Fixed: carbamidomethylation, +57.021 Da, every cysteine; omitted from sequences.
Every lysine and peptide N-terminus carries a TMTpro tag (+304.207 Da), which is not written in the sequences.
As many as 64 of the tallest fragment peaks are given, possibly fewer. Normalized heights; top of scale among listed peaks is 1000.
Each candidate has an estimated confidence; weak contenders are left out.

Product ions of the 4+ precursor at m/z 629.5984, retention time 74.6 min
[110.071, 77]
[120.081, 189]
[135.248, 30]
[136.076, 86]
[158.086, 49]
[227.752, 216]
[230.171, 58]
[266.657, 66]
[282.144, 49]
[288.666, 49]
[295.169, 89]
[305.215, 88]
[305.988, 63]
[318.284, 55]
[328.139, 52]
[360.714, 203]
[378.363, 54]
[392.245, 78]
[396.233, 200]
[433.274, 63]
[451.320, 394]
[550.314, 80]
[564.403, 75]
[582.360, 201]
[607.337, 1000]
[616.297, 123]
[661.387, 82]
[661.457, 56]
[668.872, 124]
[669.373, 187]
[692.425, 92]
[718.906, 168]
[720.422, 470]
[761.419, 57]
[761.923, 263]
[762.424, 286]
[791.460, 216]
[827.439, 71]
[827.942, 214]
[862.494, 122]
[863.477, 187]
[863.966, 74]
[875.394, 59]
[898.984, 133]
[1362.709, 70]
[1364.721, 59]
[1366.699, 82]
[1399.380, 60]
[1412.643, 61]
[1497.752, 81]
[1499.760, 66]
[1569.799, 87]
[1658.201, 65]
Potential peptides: {"SGTGIAAMSVMRPEQIMK": 0.99}
Modified residues: only the fixed ones
Chemical formula: C95[13C]14H189N25[15N]4O31S3
Calculated mass: 2514.3618 Da
Error: +1.1 ppm
Backbone bonds with an ion: 10 of 17
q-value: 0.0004
From protein: V-type proton ATPase 16 kDa proteolipid subunit c (ATP6V0C, P27449)
Protein positions: 37-54
Taxon: Homo sapiens
Annotated peaks:
305.215 cleaved tag
392.245 b1
451.320 y1
550.314 b3
582.360 y2
607.337 b4
668.872 y8^2
669.373 y8^2 M+1
692.425 a5
720.422 b5
761.923 y10^2
762.424 y10^2 M+1
791.460 b6
827.439 y11^2
862.494 b7

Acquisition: Derived from Homo sapiens. Conditions of this sample: material: cells. The peptides come from proteins digested with trypsin. Fragmentation was carried out by HCD.